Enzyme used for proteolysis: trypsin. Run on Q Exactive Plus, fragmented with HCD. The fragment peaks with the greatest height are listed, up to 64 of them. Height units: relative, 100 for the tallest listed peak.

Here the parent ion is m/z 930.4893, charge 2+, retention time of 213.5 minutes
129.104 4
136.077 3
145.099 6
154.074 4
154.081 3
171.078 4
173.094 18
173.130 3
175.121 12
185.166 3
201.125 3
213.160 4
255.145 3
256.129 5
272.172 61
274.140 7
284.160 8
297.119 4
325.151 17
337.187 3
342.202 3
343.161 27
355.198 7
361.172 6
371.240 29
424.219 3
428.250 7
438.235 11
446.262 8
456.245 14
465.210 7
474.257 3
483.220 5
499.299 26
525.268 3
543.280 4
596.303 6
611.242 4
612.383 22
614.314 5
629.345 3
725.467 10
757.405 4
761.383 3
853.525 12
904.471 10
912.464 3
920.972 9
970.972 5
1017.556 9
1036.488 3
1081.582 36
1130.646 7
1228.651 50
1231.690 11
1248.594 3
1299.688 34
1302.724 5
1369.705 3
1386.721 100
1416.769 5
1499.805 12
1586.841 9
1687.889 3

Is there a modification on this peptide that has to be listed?
Yes, specifically N-ethylmaleimide on C9.

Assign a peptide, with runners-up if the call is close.
TATSISAFC[+125.0477]QLLQVPR
Certainty: 0.99

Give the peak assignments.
[(1386.721, "y11"), (272.172, "y2"), (1228.651, "y9"), (1081.582, "y8"), (1299.688, "y10"), (371.240, "y3"), (343.161, "b4-H2O"), (499.299, "y4"), (612.383, "y5"), (173.094, "b2"), (456.245, "b5-H2O"), (1499.805, "y12"), (853.525, "y7"), (175.121, "y1"), (725.467, "y6"), (1586.841, "y13"), (446.262, "a5"), (274.140, "b3"), (361.172, "b4"), (145.099, "a2"), (614.314, "b7-H2O"), (256.129, "b3-H2O"), (543.280, "b6-H2O"), (1369.705, "y11-NH3"), (761.383, "b8-H2O"), (173.130, "SI-CO internal"), (201.125, "SI internal"), (1687.889, "y14"), (255.145, "y2-NH3"), (1248.594, "b11"), (474.257, "b5")]

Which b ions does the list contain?
b2, b3, b4, b5 and b11.

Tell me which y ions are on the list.
y1, y2, y3, y4, y5, y6, y7, y8, y9, y10, y11, y12, y13 and y14.

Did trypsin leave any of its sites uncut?
No missed sites.